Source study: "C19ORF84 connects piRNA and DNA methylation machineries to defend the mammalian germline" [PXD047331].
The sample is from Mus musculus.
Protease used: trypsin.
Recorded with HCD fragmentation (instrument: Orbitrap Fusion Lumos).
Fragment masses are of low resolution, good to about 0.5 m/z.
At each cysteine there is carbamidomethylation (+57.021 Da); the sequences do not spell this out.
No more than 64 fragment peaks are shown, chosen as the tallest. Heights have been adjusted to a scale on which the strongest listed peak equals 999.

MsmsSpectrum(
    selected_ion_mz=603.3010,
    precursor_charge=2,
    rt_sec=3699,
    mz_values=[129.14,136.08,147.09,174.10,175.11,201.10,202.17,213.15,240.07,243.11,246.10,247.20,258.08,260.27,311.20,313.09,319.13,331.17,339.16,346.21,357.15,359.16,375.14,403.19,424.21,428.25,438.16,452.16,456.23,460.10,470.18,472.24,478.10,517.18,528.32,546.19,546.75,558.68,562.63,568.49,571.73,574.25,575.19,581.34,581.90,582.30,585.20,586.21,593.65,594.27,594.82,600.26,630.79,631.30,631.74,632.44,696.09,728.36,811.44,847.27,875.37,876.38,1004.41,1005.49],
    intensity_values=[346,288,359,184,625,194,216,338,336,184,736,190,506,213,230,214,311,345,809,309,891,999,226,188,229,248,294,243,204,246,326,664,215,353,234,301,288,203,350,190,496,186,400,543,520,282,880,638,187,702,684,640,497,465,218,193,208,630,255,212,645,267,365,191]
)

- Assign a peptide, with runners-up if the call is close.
  1) NSEM(ox)QQILAR - very strong, 99%

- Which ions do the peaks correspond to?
    359.16 y3
  246.10 y2
  594.27 precursor-H2O 2+
  472.24 y4
  875.37 y7
  600.26 y5
  728.36 y6
  175.11 y1
  1004.41 y8
  331.17 b3
  546.19 y9 2+
  438.16 y7 2+
  876.38 y7 iso1
  460.10 b4-H2O
  478.10 b4
  313.09 b3-H2O
  847.27 b7
  1005.49 y8 iso1
  174.10 a2

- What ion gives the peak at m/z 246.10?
  The peak at m/z 246.10 is assigned to y2, which represents the last 2 residues (AR), charge 1+.

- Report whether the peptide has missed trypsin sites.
  There are none.

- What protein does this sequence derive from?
  Nucleolar GTP-binding protein 2 (Gnl2, Q99LH1), residues 519 to 528.